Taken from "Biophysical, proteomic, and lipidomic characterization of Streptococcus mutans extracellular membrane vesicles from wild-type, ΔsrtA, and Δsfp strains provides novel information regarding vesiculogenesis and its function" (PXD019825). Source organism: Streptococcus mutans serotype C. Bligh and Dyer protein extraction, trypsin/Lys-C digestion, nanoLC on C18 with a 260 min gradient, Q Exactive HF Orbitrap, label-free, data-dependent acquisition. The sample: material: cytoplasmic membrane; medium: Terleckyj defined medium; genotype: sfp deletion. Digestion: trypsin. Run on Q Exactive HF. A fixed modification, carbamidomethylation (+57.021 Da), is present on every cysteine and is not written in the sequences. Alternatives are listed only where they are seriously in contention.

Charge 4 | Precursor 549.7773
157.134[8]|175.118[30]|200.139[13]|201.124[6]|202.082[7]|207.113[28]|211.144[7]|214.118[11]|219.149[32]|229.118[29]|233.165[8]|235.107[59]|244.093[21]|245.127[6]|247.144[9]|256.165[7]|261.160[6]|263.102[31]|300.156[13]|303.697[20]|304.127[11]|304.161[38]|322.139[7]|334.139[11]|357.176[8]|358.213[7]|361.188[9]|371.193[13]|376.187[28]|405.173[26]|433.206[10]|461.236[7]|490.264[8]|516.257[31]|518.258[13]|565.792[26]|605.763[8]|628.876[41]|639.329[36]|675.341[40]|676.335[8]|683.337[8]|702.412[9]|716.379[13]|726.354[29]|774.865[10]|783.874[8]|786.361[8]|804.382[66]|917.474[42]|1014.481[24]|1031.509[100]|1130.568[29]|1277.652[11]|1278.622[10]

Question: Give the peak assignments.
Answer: y8 (1031.51) | y6 (804.38) | int. SF (235.11) | y7 (917.47) | y5 (675.34) | y2 (304.16) | y10++ (639.33) | int. FV-CO (219.15) | y8++ (516.26) | int. DF (263.10) | y1 (175.12) | y9 (1130.57) | y12++ (726.35) | int. ID (229.12) | int. IDF (376.19) | int. SF-CO (207.11) | y9++ (565.79) | y8-NH3 (1014.48) | int. EN (244.09) | b5 (518.26) | b4 (371.19) | int. AID (300.16) | y10 (1277.65) | int. SSF-H2O (304.13) | int. VN (214.12) | y3 (433.21) | y13-NH3++ (774.87) | int. FV (247.14) | int. FVN (361.19) | int. FL-CO (233.17) | int. NLE (357.18) | y6-H2O (786.36) | a5 (490.26) | b3 (256.17) | int. SSF (322.14) | int. NS (202.08) | int. ID-CO (201.12) | int. FL (261.16)

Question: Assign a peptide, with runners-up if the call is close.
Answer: AAIDFLNSSFVNLENKEER
Estimated probability: 99%
Other candidates: n/a